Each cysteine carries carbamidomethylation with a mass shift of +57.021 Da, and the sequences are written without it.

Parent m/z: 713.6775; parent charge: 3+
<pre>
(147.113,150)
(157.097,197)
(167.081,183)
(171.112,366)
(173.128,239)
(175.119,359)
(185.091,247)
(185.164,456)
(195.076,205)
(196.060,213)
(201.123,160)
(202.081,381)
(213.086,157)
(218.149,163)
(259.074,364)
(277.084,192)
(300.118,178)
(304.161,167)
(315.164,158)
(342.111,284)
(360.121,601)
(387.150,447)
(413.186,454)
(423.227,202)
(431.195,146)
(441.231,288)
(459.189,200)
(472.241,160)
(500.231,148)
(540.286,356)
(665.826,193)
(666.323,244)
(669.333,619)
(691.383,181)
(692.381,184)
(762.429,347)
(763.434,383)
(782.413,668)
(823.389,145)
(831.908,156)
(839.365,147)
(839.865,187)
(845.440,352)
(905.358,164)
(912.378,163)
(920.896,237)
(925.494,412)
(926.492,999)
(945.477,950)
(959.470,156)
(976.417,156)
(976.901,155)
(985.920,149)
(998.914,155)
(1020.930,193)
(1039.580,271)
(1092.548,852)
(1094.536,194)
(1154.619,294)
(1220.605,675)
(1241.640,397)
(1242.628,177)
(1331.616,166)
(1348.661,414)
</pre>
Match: EM[+15.9949]TVSNIQQFYLEVHER (99%)
Modified residues: oxidation on M2; Elemental formula: C93H143N25O31S; Calculated monoisotopic mass: 2138.0103 Da; Error: +0.2 ppm; Matched intensity: 39%; Protein: DEAD-box ATP-dependent RNA helicase CshA (cshA, A0ABM5M4I0); Residues: 210-226; Organism: Bacillus atrophaeus
Fragment assignments: y7 at 945.477, y8 at 1092.548, y9 at 1220.605, y6 at 782.413, y5 at 669.333, b3-H2O at 360.121, y10 at 1348.661, b2-H2O at 259.074, y1 at 175.119, y4 at 540.286, y10-NH3(2+) at 666.323, b4-H2O at 459.189, y10-H2O(2+) at 665.826, b2 at 277.084, y2 at 304.161, int. SNI at 315.164, b2-CH4SO at 213.086, y13(2+) at 831.908
Probable second peptide in the scan: SPSDIYAQQFLR (2+, m/z 712.86): b2 at 185.091, b4 at 387.150, b5 at 500.231, y5 at 691.383, y6 at 762.429

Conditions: The sample comes from Bacillus atrophaeus ATCC 9372. Experimental condition: strain: ATCC 9372; material: spores; extract: SDS-PAGE single band, trypsin digest. The proteins had been digested by trypsin. Spectra from Q Exactive HF.